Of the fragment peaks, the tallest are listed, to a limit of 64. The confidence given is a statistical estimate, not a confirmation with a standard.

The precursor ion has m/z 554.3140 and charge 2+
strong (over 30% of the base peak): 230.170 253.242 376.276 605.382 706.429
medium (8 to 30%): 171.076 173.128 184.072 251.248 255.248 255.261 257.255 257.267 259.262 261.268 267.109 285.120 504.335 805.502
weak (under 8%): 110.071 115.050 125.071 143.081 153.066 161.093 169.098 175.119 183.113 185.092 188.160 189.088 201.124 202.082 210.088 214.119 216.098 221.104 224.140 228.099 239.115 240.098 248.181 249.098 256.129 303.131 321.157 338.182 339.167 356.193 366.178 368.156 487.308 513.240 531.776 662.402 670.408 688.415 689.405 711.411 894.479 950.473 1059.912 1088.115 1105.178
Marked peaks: 376.276 -> y1 +K(tmt) | 504.335 -> y2 +Q | 605.382 -> y3 +T | 706.429 -> y4 +T | 805.502 -> y5 +V | 115.050 -> b2 +GG | 202.082 -> b3 +S | 303.131 -> b4 +T | 487.308 -> y2-NH3 | 688.415 -> y4-H2O | 689.405 -> y4-NH3 | 184.072 -> b3-H2O | 285.120 -> b4-H2O | 230.170 -> tag ion
Sequence: GGSTVTTQK(tmt) (prob. 99%)
PTMs: a TMT 6/10/11-plex tag on K9; Mass error: +0.0 ppm; Bond coverage: 7 of 8; From protein: Ubiquinol-cytochrome c reductase core subunit 2 (MGAL_10B022994, A0A8B6BL03); Observed mass: 1106.613 Da

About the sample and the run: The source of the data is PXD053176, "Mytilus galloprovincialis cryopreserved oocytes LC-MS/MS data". The material is from Mytilus galloprovincialis. The digesting enzyme was trypsin. These spectra were measured on LTQ Orbitrap Elite.